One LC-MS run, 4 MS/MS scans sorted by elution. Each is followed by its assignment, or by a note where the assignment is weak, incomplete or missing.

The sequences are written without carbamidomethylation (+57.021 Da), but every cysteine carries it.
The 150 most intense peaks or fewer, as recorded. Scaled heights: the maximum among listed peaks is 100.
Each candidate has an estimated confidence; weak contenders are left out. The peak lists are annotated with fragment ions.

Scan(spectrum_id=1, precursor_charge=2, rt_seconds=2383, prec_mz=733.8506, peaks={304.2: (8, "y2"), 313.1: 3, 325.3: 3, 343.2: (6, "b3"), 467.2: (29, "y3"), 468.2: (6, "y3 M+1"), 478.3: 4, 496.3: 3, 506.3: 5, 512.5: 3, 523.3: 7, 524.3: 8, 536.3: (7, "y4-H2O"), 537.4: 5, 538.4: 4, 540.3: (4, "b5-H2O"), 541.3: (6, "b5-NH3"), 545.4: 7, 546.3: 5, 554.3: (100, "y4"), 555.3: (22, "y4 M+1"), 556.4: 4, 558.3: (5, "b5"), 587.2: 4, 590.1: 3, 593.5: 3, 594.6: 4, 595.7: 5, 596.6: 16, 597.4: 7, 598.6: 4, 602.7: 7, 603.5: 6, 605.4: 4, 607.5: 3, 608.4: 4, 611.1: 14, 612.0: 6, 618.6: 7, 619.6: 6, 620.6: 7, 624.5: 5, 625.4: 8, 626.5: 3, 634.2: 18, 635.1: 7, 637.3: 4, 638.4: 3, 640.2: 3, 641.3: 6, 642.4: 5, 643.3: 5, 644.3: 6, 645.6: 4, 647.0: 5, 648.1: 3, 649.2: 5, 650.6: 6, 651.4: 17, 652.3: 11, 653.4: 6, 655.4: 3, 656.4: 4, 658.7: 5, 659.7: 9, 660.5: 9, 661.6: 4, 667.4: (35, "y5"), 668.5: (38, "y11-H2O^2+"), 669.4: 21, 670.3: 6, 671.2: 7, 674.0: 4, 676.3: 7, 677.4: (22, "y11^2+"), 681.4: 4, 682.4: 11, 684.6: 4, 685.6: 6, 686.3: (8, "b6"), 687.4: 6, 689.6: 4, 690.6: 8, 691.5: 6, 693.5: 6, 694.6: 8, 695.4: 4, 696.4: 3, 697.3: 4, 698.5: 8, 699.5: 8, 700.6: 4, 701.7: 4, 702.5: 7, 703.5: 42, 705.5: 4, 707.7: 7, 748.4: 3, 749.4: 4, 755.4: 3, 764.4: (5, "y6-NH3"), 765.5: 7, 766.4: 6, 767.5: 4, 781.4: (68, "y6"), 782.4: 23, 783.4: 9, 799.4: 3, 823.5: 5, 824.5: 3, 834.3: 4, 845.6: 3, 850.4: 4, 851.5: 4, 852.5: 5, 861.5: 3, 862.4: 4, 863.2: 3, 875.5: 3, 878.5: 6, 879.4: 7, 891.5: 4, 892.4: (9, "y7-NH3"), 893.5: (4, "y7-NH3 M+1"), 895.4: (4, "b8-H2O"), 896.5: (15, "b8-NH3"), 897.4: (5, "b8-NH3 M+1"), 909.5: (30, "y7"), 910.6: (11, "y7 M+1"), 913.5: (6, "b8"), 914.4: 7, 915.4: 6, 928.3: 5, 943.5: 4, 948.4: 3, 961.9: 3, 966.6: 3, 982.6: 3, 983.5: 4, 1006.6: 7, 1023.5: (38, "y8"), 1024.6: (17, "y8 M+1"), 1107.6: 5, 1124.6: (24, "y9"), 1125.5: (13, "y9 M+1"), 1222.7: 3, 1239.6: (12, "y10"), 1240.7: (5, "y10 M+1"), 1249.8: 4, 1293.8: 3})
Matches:
  LNN[+0.9840]TNQNLSYER (55%)
  LN[+0.9840]NTNQNLSYER (35%)

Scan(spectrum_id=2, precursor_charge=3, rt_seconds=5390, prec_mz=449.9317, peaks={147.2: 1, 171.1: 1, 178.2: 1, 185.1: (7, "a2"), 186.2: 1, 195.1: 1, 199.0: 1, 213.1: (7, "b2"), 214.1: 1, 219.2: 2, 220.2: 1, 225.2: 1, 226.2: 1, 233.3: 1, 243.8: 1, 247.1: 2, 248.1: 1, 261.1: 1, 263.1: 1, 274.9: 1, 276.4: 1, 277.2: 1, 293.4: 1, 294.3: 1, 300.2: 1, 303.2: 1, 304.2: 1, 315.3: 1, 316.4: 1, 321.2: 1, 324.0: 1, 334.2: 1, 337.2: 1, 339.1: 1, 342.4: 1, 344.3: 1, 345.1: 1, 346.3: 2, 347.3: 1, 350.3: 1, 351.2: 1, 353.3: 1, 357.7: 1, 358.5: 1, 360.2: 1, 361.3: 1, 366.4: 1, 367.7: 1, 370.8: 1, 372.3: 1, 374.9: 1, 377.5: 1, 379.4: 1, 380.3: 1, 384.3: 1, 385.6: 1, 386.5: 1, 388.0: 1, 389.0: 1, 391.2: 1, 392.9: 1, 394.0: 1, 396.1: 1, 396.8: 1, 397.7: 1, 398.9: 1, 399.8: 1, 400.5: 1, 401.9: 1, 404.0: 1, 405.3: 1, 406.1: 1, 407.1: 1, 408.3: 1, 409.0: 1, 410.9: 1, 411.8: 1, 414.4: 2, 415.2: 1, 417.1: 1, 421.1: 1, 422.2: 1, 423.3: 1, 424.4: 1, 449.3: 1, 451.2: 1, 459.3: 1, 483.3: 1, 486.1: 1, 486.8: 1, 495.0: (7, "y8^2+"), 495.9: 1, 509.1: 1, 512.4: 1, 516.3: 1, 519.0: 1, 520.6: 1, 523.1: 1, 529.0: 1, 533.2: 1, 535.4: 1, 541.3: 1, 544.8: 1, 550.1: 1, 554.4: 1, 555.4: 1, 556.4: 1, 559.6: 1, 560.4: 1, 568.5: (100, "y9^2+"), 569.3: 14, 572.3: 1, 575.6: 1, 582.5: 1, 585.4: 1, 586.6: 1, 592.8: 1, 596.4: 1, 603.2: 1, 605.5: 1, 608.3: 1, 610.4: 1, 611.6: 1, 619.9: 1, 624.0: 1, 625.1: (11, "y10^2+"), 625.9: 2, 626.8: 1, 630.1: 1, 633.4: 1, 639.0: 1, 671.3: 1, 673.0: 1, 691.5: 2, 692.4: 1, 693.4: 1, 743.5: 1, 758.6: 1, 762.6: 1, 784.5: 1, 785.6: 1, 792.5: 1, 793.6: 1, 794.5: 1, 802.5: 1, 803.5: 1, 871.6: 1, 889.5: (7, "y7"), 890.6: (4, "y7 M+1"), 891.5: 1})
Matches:
  VLFVPTHFIFK (99%)
Chemical formula: C70H102N14O13; Calculated mass: 1346.7751 Da; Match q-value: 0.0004; Order taken from the database: P5-K11

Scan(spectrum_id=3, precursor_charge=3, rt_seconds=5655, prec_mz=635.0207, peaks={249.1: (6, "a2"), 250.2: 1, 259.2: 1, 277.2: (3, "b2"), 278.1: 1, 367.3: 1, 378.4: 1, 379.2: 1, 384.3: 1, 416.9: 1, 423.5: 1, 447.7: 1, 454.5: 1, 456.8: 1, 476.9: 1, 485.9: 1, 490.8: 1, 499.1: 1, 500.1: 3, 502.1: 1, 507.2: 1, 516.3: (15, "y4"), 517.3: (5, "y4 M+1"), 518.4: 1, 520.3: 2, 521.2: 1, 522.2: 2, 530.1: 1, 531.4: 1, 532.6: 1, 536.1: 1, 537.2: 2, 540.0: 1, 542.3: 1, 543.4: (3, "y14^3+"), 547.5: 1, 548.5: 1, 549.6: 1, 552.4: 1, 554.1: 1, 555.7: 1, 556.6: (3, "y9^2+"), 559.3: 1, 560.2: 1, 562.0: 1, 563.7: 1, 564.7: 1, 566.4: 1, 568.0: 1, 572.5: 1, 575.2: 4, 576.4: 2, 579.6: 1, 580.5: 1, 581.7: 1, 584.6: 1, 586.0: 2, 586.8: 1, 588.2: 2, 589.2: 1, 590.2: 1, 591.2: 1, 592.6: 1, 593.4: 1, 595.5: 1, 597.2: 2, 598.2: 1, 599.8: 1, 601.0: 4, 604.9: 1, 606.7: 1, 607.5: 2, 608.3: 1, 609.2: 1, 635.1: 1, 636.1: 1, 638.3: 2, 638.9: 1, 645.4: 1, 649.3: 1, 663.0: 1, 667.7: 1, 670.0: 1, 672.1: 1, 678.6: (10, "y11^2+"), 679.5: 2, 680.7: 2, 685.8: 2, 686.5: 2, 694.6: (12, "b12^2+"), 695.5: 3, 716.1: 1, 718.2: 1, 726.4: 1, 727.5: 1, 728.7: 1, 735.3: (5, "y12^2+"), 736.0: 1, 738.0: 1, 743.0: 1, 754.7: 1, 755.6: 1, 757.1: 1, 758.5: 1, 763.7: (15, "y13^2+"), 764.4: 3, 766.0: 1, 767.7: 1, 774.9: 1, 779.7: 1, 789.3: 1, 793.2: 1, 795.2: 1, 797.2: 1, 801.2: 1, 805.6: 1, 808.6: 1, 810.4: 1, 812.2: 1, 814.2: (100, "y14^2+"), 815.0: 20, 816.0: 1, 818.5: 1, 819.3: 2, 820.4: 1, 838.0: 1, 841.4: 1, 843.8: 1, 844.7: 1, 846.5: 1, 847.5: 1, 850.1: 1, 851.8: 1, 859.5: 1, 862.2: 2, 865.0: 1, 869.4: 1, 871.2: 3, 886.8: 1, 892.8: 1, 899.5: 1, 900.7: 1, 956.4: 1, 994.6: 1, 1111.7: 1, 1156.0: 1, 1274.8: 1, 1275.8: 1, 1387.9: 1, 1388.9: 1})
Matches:
  YITGIENIRDVIPFPR (99%)
Chemical formula: C88H139N23O24; Calculated mass: 1902.0363 Da; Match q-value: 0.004; Order taken from the database: Y1-I2, E6-N7, I8-I12, P13-R16

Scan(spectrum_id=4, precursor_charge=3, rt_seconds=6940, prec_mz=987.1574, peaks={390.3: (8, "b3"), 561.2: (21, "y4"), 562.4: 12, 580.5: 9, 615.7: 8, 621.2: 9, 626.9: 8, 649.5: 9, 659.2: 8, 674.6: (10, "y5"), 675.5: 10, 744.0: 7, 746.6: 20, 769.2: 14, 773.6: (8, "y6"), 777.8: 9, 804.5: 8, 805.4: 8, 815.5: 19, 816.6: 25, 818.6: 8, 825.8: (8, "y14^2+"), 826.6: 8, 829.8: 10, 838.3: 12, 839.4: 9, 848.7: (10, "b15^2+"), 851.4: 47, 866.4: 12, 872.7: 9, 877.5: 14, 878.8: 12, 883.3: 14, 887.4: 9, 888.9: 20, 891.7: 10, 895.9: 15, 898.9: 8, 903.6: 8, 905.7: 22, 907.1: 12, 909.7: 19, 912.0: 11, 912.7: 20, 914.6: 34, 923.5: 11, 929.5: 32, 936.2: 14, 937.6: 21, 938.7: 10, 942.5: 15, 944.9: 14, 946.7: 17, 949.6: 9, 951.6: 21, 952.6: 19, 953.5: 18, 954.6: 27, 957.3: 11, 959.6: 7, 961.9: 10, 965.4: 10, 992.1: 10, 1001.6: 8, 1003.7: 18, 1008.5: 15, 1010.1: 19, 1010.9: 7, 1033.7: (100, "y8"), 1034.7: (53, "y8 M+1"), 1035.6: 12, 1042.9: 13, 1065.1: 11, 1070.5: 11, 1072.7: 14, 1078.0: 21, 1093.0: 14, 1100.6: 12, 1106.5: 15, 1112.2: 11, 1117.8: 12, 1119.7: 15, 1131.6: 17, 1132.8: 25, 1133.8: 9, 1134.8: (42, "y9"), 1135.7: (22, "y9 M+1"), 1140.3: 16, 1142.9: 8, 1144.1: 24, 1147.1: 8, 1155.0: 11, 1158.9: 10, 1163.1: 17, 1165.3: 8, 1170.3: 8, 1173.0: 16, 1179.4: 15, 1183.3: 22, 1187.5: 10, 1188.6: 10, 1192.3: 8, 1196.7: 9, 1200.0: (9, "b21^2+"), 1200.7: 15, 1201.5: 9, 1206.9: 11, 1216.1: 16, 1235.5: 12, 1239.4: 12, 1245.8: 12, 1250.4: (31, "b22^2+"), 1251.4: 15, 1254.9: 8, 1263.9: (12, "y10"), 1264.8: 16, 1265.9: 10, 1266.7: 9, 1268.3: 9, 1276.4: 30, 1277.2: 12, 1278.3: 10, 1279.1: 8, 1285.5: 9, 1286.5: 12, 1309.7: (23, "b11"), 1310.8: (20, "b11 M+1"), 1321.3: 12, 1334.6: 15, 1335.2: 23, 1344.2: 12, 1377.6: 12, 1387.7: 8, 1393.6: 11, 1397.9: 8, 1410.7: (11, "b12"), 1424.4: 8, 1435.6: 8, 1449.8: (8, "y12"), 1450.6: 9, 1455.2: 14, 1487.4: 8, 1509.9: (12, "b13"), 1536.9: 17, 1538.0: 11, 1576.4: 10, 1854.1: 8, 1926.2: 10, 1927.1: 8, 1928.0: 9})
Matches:
  YILPMYNDPAMTVDAETPYVITWVR isolated at M+1 (99%)
Chemical formula: C137H204N30O39S2; Calculated mass: 2957.4343 Da; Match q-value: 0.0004; Order taken from the database: Y1-L3, P4-M11, D14-A15, P18-Y19, W23-R25

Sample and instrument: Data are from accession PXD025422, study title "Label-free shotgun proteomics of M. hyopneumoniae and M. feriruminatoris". The study's record names Mesomycoplasma hyopneumoniae 232 and Mycoplasma feriruminatoris. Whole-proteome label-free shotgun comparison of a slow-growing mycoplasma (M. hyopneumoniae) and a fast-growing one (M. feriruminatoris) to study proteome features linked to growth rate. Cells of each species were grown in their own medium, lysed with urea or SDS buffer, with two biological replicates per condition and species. Proteins were digested with trypsin. The fragmentation method was CID, and the measurements were made on LTQ Orbitrap Velos. Low-resolution MS/MS; allow 0.5 m/z on fragment masses.